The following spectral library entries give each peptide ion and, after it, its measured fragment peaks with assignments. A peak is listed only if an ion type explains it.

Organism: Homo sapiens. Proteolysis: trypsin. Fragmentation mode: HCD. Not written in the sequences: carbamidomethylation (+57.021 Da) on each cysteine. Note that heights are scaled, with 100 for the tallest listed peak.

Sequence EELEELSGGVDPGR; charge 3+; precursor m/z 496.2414
129.103:6 (int GV-CO)
145.061:3 (int SG)
157.098:2 (int GV)
165.101:4 (y3(2+))
175.120:9 (y1)
202.083:3 (int SGG)
213.088:3 (int DP)
214.119:2 (int GGV)
215.102:2 (int VD)
215.139:3 (int EL-CO)
222.615:2 (y4(2+))
225.124:2 (int EL-H2O)
231.098:3 (a2)
232.141:2 (y2)
241.083:7 (b2-H2O)
243.135:12 (int EL)
259.093:13 (b2)
312.166:4 (y3-NH3)
329.194:100 (y3)
354.167:12 (b3-H2O)
372.178:14 (b3)
444.222:23 (y4)
483.210:7 (b4-H2O)
501.222:5 (b4)
543.291:5 (y5)
600.312:11 (y6)
612.253:4 (b5-H2O)
630.264:7 (b5)
657.334:19 (y7)
726.355:2 (y8-H2O)
743.347:2 (b6)
744.366:12 (y8)
Assignment confidence: 0.99

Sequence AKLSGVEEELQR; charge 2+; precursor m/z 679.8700
175.120:13 (y1)
183.114:3 (b2-NH3)
200.141:44 (b2)
201.125:2 (int LS)
242.187:2 (int KL)
286.153:3 (y2-NH3)
295.215:27 (b3-H2O)
296.195:2 (b3-NH3)
303.180:2 (y2)
313.226:23 (b3)
329.222:3 (int KLS)
357.215:7 (int LSGV)
400.258:4 (b4)
416.265:22 (y3)
545.309:24 (y4)
556.348:3 (b6)
656.343:2 (y5-H2O)
674.350:21 (y5)
785.386:3 (y6-H2O)
803.394:27 (y6)
902.462:12 (y7)
959.484:48 (y8)
1028.508:8 (y9-H2O)
1029.497:7 (y9-NH3)
1046.517:100 (y9)
1141.584:4 (y10-H2O)
1159.600:70 (y10)
Assignment confidence: 0.99